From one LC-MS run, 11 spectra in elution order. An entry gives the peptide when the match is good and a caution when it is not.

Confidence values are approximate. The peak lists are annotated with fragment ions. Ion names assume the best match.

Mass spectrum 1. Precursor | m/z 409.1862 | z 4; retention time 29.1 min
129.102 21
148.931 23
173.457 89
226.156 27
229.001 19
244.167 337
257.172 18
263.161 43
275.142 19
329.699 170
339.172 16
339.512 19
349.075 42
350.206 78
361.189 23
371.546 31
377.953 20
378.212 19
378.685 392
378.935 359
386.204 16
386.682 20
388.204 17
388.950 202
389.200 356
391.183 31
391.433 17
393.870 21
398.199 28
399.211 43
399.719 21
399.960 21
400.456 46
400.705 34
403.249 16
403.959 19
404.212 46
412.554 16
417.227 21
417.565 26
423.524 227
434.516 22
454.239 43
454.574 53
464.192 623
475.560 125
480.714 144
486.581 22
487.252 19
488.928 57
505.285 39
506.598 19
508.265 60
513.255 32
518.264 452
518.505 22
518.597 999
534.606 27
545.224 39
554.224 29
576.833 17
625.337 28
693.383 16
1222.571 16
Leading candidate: not identified

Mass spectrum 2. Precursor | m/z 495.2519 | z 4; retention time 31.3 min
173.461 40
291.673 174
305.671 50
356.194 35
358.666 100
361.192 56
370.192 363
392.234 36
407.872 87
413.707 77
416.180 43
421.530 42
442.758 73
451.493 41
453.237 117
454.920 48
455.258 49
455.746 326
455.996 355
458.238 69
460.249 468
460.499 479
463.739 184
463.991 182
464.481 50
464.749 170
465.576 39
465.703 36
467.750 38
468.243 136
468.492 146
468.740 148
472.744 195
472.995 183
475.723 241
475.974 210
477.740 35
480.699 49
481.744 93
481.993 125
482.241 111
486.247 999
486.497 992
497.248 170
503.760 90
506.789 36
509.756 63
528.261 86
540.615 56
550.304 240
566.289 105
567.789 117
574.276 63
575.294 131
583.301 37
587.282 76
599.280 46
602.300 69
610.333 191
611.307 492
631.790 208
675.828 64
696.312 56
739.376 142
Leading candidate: unidentified

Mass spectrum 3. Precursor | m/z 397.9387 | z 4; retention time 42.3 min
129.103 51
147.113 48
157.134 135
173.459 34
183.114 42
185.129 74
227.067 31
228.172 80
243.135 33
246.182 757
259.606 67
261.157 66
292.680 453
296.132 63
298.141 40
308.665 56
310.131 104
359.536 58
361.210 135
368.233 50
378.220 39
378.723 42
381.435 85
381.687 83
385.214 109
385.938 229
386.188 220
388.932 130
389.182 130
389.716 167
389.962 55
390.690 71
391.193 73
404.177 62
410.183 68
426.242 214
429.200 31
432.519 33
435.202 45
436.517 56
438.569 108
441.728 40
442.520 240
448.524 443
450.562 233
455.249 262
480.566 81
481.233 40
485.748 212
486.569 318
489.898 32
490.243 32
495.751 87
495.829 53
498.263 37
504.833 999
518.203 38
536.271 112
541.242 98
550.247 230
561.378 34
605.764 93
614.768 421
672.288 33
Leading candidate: no peptide assigned

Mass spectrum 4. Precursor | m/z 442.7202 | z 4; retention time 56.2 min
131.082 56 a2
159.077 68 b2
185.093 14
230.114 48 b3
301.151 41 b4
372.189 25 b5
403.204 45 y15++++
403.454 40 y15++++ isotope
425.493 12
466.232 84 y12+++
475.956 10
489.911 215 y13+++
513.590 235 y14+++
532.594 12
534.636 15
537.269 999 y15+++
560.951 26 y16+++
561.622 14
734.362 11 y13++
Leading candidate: SAAAAAADNERSHLMPR
Assignment confidence: 90%
PTMs: none
Formula: C71H118N26O25S
Cleavages seen: 5 of 16
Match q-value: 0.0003
Species: Mus musculus

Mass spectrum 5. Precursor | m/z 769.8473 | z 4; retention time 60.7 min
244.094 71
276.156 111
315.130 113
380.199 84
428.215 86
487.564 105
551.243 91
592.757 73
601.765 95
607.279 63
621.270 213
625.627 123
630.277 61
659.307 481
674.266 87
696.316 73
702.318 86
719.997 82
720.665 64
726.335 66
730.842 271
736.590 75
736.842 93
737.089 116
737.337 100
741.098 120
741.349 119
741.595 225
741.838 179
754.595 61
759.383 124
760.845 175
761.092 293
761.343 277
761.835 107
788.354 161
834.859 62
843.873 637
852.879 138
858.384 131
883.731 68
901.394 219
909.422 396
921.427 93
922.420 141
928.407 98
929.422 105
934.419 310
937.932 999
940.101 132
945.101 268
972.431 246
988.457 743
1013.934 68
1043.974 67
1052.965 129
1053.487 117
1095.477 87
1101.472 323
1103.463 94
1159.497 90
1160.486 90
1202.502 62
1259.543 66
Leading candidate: not identified

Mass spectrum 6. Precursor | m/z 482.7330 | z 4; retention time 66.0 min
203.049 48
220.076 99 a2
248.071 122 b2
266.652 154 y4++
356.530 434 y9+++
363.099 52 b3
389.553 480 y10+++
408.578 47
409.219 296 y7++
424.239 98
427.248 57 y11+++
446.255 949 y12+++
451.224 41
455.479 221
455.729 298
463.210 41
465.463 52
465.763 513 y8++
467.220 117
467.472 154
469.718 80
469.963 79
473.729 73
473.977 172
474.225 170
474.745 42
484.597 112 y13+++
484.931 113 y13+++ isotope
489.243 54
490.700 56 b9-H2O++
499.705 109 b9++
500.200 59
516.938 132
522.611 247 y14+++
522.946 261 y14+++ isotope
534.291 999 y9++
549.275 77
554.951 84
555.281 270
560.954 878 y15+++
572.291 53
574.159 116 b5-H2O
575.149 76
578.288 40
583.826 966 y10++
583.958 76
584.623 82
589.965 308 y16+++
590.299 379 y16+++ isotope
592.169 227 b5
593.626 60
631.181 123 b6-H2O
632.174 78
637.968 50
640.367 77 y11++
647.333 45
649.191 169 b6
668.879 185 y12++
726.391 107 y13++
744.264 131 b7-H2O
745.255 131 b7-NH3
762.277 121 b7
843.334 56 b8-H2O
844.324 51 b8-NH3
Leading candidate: C(+57.02)SDNDGIVHIAVDRNSR
Assignment confidence: 99%
PTMs: carbamidomethylation on C1
Formula: C76H126N28O29S
Cleavages seen: 11 of 16
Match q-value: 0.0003
Species: Mus musculus

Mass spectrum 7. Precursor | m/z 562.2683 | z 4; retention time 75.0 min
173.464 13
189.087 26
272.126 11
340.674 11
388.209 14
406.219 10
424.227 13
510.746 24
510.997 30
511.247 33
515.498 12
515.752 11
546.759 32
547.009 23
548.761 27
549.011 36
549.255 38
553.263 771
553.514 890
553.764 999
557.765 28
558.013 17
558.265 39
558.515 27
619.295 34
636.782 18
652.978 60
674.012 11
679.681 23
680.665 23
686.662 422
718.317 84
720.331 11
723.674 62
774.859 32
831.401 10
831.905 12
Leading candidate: not identified

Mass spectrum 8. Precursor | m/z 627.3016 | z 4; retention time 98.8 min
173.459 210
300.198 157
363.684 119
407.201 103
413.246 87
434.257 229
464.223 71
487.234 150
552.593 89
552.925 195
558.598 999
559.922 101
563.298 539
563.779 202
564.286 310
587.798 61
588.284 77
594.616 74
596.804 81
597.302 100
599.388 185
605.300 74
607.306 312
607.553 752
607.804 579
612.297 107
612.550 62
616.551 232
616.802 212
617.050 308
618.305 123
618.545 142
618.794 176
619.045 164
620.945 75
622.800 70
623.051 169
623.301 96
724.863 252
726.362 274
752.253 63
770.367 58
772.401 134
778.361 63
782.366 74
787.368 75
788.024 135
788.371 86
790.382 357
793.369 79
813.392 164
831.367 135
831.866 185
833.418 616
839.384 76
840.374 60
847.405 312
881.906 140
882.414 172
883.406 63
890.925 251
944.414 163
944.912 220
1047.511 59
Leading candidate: not identified

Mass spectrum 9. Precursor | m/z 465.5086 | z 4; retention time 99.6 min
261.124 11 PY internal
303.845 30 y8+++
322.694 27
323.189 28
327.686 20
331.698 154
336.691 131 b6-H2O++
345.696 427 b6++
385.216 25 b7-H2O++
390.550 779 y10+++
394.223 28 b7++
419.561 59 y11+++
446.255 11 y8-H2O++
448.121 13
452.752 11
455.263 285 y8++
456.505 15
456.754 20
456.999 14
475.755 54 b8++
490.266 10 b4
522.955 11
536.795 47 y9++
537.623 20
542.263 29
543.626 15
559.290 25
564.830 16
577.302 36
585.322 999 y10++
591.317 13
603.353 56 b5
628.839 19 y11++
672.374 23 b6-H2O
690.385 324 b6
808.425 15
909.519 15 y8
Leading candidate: FKVDLSPYPTISHINK
Assignment confidence: 90%
PTMs: none
Formula: C87H135N21O24
Cleavages seen: 5 of 15
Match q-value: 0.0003
Species: Mus musculus

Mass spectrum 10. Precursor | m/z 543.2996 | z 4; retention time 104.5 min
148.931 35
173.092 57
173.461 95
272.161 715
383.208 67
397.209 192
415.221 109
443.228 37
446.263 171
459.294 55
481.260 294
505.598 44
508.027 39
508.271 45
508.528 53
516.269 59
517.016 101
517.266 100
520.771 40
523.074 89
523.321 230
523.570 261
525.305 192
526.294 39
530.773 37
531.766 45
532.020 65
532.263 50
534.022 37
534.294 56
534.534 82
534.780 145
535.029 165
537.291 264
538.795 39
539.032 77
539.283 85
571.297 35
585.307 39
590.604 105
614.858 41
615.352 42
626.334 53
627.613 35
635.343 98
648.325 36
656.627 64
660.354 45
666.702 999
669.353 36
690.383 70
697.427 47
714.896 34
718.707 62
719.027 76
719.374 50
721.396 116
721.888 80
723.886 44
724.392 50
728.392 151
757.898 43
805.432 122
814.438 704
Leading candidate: no reliable match

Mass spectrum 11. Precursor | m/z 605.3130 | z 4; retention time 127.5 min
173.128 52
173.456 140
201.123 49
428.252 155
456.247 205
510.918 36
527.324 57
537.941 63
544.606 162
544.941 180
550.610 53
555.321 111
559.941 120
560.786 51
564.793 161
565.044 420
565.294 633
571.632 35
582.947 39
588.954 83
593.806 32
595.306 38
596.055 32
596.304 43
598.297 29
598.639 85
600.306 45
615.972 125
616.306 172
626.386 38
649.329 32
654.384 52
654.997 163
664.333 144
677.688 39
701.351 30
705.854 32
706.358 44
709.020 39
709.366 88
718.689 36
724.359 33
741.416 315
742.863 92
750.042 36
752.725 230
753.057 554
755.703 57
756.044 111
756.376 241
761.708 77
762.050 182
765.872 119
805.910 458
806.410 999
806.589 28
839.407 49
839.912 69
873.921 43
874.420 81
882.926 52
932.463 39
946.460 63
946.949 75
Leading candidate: unidentified

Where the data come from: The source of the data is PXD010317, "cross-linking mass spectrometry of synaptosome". Sample source (organism): Mus musculus. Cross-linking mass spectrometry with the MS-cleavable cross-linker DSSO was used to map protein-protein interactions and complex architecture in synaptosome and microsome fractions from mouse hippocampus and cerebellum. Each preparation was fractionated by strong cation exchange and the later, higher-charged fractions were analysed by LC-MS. Sample conditions: run type: fraction series; strain: C57BL/6; material: cerebellum; extract: synaptosome fraction; treatment: DSSO cross-linking; fraction: SCX fraction 19. Enzyme: trypsin. Measured on LTQ Orbitrap Elite (CID).